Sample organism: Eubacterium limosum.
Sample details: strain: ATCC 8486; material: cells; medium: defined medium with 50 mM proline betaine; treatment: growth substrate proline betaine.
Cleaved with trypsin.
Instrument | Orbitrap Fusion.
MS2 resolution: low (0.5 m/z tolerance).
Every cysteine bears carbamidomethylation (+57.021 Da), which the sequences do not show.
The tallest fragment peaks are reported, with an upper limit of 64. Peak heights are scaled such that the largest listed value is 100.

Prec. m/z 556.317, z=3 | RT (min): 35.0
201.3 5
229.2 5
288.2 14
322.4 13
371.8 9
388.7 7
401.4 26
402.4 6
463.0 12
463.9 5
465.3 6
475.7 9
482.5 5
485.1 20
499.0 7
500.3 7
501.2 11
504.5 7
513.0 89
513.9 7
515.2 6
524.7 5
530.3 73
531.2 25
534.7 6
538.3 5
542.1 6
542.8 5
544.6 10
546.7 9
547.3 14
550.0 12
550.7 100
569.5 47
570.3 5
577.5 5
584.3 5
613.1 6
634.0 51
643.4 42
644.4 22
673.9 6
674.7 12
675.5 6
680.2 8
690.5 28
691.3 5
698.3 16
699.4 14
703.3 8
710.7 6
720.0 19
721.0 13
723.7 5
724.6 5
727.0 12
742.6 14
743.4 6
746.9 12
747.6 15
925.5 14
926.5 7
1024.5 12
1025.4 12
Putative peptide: DLNKLDPEVLEILR, probability 0.99
PTMs: none
Chemical formula: C74H127N19O24
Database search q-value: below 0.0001
Ion assignments:
* 229.2 = b(2)
* 288.2 = y(2)
* 322.4 = y(5)(2+)
* 371.8 = y(6)(2+)
* 401.4 = y(3)
* 402.4 = y(3) 13C
* 485.1 = y(8)(2+)
* 513.0 = b(9)(2+)
* 530.3 = y(4)
* 531.2 = y(4) 13C
* 550.7 = precursor-18(3+)
* 569.5 = b(10)(2+)
* 584.3 = b(5)
* 634.0 = b(11)(2+)
* 643.4 = y(5)
* 644.4 = y(5) 13C
* 690.5 = b(12)(2+)
* 720.0 = y(12)(2+)
* 724.6 = y(6)-18
* 742.6 = y(6)
* 743.4 = y(6) 13C
* 746.9 = b(13)(2+)
* 925.5 = b(8)
* 926.5 = b(8) 13C
* 1024.5 = b(9)